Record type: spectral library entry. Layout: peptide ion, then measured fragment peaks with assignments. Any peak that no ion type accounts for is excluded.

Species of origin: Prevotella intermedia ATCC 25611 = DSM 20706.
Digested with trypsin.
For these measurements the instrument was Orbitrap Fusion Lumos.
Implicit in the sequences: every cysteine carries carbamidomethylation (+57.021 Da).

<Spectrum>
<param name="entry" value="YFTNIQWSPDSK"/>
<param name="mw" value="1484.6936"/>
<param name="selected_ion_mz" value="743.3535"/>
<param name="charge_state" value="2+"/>
<mz_array>283.1438 446.2240 136.0753 533.2560 719.3349 1175.5664 311.1388 234.1445 847.3934 830.3693 120.0804 960.4759 216.0975 1074.5187 829.3818 639.3134 412.1864 428.2138 508.2183 329.1817 300.1185 129.1018 349.1714 1158.5438 147.1124 394.1756 509.2037 457.2412 363.1659 242.1494 515.2473 345.1553 249.1229 611.3176 387.1506 701.3255</mz_array>
<intensity_array>100 93 70 65 51 47 45 44 40 34 29 27 24 22 13 10 10 9 9 9 9 8 8 7 7 7 7 6 6 6 6 6 5 5 5 5</intensity_array>
<label>"a2" "y4" "Y immonium" "y5" "y6" "y10" "b2" "y2" "y7" "y7-NH3" "F immonium" "y8" "internal TN" "y9" "y7-H2O" "b5" "b3" "y4-H2O" "b4-H2O" "internal TNI" "internal SPD" "y1-H2O" "y3" "y10-NH3" "y1" "b3-H2O" "b4-NH3" "internal TNIQ" "internal FTN" "internal IQ" "y5-H2O" "internal FTN-H2O" "internal FT" "a5" "internal SPDS" "y6-H2O"</label>
</Spectrum>
Probability correct: 99%